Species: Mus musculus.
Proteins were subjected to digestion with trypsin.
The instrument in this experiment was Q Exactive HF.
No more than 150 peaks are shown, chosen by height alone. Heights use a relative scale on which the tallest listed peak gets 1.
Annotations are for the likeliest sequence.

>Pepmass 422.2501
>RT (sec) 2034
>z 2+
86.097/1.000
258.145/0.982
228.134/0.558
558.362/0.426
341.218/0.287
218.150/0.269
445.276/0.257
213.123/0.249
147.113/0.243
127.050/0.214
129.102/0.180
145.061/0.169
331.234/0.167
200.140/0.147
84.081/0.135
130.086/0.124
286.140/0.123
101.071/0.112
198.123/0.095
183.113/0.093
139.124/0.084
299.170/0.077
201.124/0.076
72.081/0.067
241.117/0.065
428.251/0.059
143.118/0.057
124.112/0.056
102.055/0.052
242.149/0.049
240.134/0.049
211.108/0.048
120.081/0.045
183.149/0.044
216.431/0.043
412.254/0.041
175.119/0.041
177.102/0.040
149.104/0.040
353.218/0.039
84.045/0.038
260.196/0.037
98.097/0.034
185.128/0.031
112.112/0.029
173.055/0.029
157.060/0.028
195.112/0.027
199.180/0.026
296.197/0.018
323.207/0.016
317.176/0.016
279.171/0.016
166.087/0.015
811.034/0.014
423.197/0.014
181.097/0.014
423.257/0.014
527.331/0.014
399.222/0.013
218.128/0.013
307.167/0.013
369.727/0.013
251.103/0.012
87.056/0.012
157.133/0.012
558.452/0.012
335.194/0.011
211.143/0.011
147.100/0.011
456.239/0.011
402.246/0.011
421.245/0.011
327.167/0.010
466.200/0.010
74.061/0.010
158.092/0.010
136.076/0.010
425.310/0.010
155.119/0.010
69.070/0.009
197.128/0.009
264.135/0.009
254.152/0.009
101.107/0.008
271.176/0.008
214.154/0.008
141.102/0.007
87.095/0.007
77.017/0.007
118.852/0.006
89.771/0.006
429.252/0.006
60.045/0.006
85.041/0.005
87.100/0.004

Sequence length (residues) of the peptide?
Peptide length = 7 residues.

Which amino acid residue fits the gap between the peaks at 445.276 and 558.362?
The residue matching the gap of 113.086 is leucine or isoleucine (L/I), residue mass 113.084.

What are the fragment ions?
147.113: y1
218.150: y2
331.234: y3
445.276: y4
558.362: y5
173.055: b1
286.140: b2
399.222: b3
129.102: y1-H2O
130.086: y1-NH3
200.140: y2-H2O
201.124: y2-NH3
428.251: y4-NH3
145.061: a1
258.145: a2
157.133: int. LA-CO
185.128: int. LA
228.134: int. IN
299.170: int. NLA
341.218: int. LIN
412.254: int. INLA
84.081: imm. K-NH3
86.097: imm. L/I
87.056: imm. N
101.107: imm. K
87.100: imm. L/I 13C
429.252: y4-NH3 13C

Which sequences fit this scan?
{"(cam)-DLINLAK": 0.85}